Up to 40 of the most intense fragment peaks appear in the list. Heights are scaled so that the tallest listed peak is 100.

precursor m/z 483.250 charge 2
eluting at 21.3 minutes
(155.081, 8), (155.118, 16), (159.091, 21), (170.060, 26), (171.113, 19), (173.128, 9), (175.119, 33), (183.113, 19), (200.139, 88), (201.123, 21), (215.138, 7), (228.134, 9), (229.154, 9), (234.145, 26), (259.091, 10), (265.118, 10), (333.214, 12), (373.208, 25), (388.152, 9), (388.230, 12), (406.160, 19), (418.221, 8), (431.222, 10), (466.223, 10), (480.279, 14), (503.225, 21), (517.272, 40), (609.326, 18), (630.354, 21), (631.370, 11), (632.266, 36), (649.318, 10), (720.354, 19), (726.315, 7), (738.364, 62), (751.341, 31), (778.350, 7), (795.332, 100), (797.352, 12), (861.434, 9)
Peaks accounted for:
m/z 200.139: a2
m/z 228.134: b2
m/z 234.145: y2
m/z 333.214: y3
m/z 388.152: internal-EEF-H2O
m/z 406.160: internal-EEF
m/z 480.279: y4
m/z 609.326: y5
m/z 720.354: y6-H2O
m/z 738.364: y6
Candidate: NIEEFVSK
Certainty: 0.99
Not ruled out: none in contention
Chemical formula: C43H68N10O15 | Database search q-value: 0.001 | Precursor neutral mass: 964.485 Da

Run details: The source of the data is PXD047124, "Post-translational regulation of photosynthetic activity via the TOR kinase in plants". The sample material stems from Nicotiana benthamiana. Sample details: material: leaf; treatment: biotin labelling; time: 2 h; extract: streptavidin enrichment of biotinylated proteins. Cleavage enzyme: trypsin. For these measurements the instrument was Q Exactive and fragmentation was done by HCD.